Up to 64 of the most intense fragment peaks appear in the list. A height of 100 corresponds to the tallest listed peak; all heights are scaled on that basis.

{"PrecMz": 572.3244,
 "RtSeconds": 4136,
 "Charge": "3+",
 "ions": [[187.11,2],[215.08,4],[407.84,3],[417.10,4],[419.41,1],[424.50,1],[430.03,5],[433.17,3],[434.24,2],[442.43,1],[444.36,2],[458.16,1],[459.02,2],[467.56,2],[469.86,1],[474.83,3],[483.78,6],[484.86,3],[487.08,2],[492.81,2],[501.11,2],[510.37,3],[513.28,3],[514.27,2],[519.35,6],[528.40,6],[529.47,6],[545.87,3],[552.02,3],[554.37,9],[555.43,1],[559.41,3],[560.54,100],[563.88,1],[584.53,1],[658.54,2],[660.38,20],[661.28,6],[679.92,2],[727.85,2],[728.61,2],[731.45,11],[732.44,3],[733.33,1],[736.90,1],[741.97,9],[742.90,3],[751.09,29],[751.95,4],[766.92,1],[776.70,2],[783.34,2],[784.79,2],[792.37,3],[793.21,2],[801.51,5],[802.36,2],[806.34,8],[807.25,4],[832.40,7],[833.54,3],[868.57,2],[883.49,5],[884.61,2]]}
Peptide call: LTGKLPN[Deamidated]GTTATDLALK
Estimated probability: 90%
Mods: deamidation on N7; Chemical formula: C75H131N19O26; Theoretical neutral mass: 1713.9513 Da; Mass error: +0.1 ppm; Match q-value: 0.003; Stretches of unproven order: G3-L5, P6-T9, L14-K17
Assignments:
b_2	215.08
y_4	444.36
b_5	513.28
b_11^2	528.40
y_5	559.41
y_6	660.38
y_6 isotope	661.28
y_7	731.45
y_7 isotope	732.44
y_15-H2O^2	741.97
y_15^2	751.09
y_16^2	801.51
y_8	832.40
y_8 isotope	833.54
b_9	883.49
b_9 isotope	884.61

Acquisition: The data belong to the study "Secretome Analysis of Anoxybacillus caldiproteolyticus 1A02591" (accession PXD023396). This one is from Thermaerobacillus caldiproteolyticus. The sample: strain: 1A02591; material: culture supernatant (secretome); medium: casein medium (0.3% casein, 0.2% yeast extract, artificial seawater, pH 7.5); time: 12 h growth at 55°C; extract: TCA/acetone precipitated proteins, trypsin digest; genome: JAEILW000000000. Protein cleavage by trypsin. Fragmentation by CID; spectra measured on LTQ Orbitrap Elite. Fragments were measured at unit resolution, so match them within 0.5 m/z.